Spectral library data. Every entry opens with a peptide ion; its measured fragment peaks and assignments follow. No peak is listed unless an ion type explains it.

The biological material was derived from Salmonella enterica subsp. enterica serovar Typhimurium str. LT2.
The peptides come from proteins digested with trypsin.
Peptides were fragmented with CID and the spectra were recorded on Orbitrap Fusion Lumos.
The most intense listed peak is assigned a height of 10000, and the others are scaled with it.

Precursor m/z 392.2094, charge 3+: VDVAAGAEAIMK
mz=147.113 int=470 (y1)
mz=201.087 int=176 (int(AE))
mz=215.103 int=699 (b2)
mz=231.641 int=1169 (y4²⁺)
mz=258.109 int=830 (int(GAE))
mz=278.153 int=3257 (y2)
mz=286.139 int=222 (int(DVA))
mz=287.156 int=946 (y5-H2O²⁺)
mz=296.162 int=2376 (y5²⁺)
mz=314.171 int=695 (b3)
mz=322.676 int=401 (y6-H2O²⁺)
mz=329.145 int=962 (int(AGAE))
mz=351.186 int=1084 (y7-H2O²⁺)
mz=357.177 int=6240 (int(DVAA))
mz=360.191 int=7131 (y7²⁺)
mz=385.208 int=1970 (b4)
mz=386.206 int=1454 (parent-H2O³⁺)
mz=395.709 int=452 (y8²⁺)
mz=428.250 int=625 (a5)
mz=431.228 int=239 (y9²⁺)
mz=438.235 int=287 (b5-H2O)
mz=456.245 int=5171 (b5)
mz=462.274 int=8931 (y4)
mz=480.762 int=2017 (y10²⁺)
mz=485.272 int=279 (a6)
mz=495.256 int=486 (b6-H2O)
mz=513.266 int=9611 (b6)
mz=529.271 int=198 (y11-H2O²⁺)
mz=573.307 int=552 (y5-H2O)
mz=584.303 int=3374 (b7)
mz=591.316 int=10000 (y5)
mz=662.354 int=1284 (y6)
mz=713.345 int=3826 (b8)
mz=719.374 int=872 (y7)
mz=784.382 int=1225 (b9)
mz=897.465 int=1630 (b10)
Chance of being right: 0.99

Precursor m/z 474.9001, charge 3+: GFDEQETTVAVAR
mz=175.119 int=119 (y1)
mz=177.102 int=1022 (a2)
mz=205.097 int=301 (b2)
mz=208.634 int=291 (y4²⁺)
mz=246.156 int=1060 (y2)
mz=258.169 int=1373 (y5²⁺)
mz=308.692 int=594 (y6²⁺)
mz=320.124 int=260 (b3)
mz=345.224 int=4338 (y3)
mz=359.216 int=381 (y7²⁺)
mz=416.262 int=10000 (y4)
mz=423.737 int=353 (y8²⁺)
mz=449.166 int=275 (b4)
mz=468.897 int=440 (parent-H2O³⁺)
mz=478.762 int=162 (y9-H2O²⁺)
mz=487.767 int=379 (y9²⁺)
mz=515.330 int=2727 (y5)
mz=543.283 int=229 (y10-H2O²⁺)
mz=577.225 int=355 (b5)
mz=600.796 int=2654 (y11-H2O²⁺)
mz=609.802 int=1310 (y11²⁺)
mz=616.378 int=805 (y6)
mz=706.268 int=465 (b6)
mz=807.315 int=433 (b7)
mz=890.352 int=818 (b8-H2O)
mz=908.362 int=1482 (b8)
mz=1007.431 int=499 (b9)
mz=1078.468 int=162 (b10)
Chance of being right: 0.99